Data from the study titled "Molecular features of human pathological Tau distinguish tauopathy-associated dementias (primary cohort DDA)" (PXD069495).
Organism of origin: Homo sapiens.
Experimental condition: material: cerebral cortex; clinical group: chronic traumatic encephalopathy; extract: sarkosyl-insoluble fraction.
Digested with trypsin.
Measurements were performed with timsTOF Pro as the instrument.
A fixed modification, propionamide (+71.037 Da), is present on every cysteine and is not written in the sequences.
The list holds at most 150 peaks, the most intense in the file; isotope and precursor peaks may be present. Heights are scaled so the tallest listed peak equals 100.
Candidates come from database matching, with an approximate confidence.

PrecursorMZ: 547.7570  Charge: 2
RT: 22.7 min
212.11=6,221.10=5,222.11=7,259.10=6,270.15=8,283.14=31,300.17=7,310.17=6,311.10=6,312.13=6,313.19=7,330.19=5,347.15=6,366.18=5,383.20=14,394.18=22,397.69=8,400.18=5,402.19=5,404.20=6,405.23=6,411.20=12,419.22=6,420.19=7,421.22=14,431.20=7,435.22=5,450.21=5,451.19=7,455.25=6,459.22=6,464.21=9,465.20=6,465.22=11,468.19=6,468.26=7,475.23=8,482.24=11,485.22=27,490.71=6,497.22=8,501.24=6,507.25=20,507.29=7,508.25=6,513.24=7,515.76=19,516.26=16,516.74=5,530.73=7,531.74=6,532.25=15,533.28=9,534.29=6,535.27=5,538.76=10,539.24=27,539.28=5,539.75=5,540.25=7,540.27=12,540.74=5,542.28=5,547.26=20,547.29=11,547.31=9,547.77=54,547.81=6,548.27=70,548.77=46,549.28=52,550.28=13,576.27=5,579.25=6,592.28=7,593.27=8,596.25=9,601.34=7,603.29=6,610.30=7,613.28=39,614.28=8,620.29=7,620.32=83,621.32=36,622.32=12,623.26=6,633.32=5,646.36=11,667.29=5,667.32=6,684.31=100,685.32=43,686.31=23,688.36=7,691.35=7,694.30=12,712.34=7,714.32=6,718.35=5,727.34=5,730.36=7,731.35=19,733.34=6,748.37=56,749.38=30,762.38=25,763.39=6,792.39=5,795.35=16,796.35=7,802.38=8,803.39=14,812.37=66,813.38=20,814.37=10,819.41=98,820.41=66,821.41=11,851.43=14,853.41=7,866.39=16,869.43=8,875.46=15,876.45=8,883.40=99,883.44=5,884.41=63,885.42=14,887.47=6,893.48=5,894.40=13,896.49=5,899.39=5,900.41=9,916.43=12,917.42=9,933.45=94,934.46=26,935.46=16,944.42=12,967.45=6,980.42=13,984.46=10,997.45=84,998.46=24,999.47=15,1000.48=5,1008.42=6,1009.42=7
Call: PNAQAQM[+15.9949]YR
Reliability: 99%
Monoisotopic mass: 1093.4975 Da
Mass error: +1.8 ppm
Share of listed intensity explained: 61%
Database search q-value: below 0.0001
Source protein: AP-2 complex subunit alpha-1 (AP2A1, O95782)
Residues: 947-955
Taxon: Homo sapiens
Neutral mass: 1093.499 Da
Termini: one end was not made by the enzyme
Ion assignments: 485.22 is y3, 613.28 is y4, 684.31 is y5, 812.37 is y6, 883.40 is y7, 997.45 is y8, 212.11 is b2, 283.14 is b3, 411.20 is b4, 482.24 is b5, 610.30 is b6, 421.22 is y3-CH4SO, 468.19 is y3-NH3, 549.28 is y4-CH4SO, 596.25 is y4-NH3, 620.32 is y5-CH4SO, 667.29 is y5-NH3, 748.37 is y6-CH4SO, 795.35 is y6-NH3, 819.41 is y7-CH4SO, 866.39 is y7-NH3, 933.45 is y8-CH4SO, 980.42 is y8-NH3, 490.71 is y8-NH3++, 394.18 is b4-NH3, 465.22 is b5-NH3, 592.28 is b6-H2O, 593.27 is b6-NH3, 383.20 is a4, 515.76 is precursor-CH4SO++, 538.76 is precursor-H2O++, 539.24 is precursor-NH3++, 516.26 is precursor-CH4SO++ iso1, 550.28 is y4-CH4SO iso1, 614.28 is y4 iso1, 621.32 is y5-CH4SO iso1, 622.32 is y5-CH4SO iso2, 685.32 is y5 iso1, 749.38 is y6-CH4SO iso1, 796.35 is y6-NH3 iso1, 813.38 is y6 iso1, 820.41 is y7-CH4SO iso1, 821.41 is y7-CH4SO iso2, 884.41 is y7 iso1, 885.42 is y7 iso2, 934.46 is y8-CH4SO iso1, 935.46 is y8-CH4SO iso2, 998.46 is y8 iso1, 999.47 is y8 iso2